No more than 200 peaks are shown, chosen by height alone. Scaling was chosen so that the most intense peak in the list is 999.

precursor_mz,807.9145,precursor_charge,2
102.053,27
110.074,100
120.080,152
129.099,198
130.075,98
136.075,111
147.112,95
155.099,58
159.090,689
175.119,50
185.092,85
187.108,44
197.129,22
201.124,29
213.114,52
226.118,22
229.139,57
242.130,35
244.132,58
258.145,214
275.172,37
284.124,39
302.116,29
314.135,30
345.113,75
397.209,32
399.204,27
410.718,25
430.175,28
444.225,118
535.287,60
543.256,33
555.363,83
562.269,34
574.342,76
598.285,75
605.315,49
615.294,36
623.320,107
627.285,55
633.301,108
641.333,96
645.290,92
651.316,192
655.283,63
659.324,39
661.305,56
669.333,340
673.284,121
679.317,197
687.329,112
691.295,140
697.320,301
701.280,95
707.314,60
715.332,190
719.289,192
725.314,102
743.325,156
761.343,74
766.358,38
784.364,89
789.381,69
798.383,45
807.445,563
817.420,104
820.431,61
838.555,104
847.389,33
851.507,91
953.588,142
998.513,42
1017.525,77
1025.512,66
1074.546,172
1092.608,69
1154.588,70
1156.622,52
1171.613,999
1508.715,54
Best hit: TGVWPGSINEWLQK
Confidence: very strong
Modifications: none
Elemental formula: C75H111N19O21
Monoisotopic mass: 1613.8202 Da
Mass error: -3.6 ppm
Matched intensity: 31%
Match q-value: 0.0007
Measured neutral mass: 1613.814 Da
Marked peaks: 147.11 y1; 159.09 Imm-W; 258.15 b3; 275.17 y2; 430.18 NEW internal; 444.23 b4; 543.26 INEW internal; 574.34 y4; 598.29 PGSINE internal; 817.42 y6; 1017.53 y8; 1074.55 y9; 1154.59 y10-NH3; 1171.61 y10

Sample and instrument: enzyme=trypsin.